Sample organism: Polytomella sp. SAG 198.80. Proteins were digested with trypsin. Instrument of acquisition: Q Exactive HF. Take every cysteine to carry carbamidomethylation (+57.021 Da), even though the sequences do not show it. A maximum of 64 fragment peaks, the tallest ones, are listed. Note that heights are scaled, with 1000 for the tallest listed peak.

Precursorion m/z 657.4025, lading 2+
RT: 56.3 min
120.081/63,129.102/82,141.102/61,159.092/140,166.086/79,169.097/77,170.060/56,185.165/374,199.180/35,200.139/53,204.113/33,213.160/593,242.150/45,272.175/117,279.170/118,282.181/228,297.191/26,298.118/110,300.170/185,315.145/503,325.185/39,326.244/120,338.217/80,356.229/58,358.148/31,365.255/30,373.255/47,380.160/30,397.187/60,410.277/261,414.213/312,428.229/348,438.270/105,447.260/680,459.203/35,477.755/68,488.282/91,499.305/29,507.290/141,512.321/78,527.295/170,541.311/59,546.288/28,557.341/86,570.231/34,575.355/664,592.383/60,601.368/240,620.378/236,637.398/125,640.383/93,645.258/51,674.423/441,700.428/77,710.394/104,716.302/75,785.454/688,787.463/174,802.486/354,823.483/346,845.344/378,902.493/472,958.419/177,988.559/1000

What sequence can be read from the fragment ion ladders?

The neutral mass of the precursor (m/z 657.4025, 2+) is 1312.790 Da.

y-ion series, C-terminus onward, starting at 19.018 (water plus a proton):
y1 166.086: +147.068 = F
y2 279.170: +113.084 = L/I
y4 447.260: +168.090 = possibly A + P
y5 575.355: +128.095 = K
y6 674.423: +99.068 = V
y7 802.486: +128.063 = Q
y8 988.559: +186.073 = W
Remaining mass between the last y ion and MH+: 325.24 = a gap, not read here

Take a proton (1.007) as the start and read the b series from the N-terminus:
b2 213.160: +212.153 = possibly L/I + V
b3 326.244: +113.084 = L/I
b4 512.321: +186.077 = W
b5 640.383: +128.062 = Q

Sequence with mass gaps: <212.153>LWQVK<168.090>LF. L is written for L/I.

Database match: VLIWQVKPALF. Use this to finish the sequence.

212.153 = VL (calculated 212.152)
168.090 = PA (calculated 168.090)
The peptide's calculated mass is 1312.791 Da.

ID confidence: 99%
Matched peaks: y8 = 988.559; y7-NH3 = 785.454; y4 = 447.260; y5 = 575.355; b2 = 213.160; int WQ = 315.145; y6 = 674.423; a2 = 185.165; y7 = 802.486; int IWQ = 428.229; int WQV = 414.213; int KPAL = 410.277; int PAL = 282.181; int IW = 300.170; int IWQV = 527.295; imm(W) = 159.092; b3 = 326.244; y2 = 279.170; int IW-CO = 272.175; b5 = 640.383; y1 = 166.086; b4 = 512.321; int PA = 169.097; imm(F) = 120.081; int PA-CO = 141.102; int LIWQ = 541.311; int QVK = 356.229; int KPA = 297.191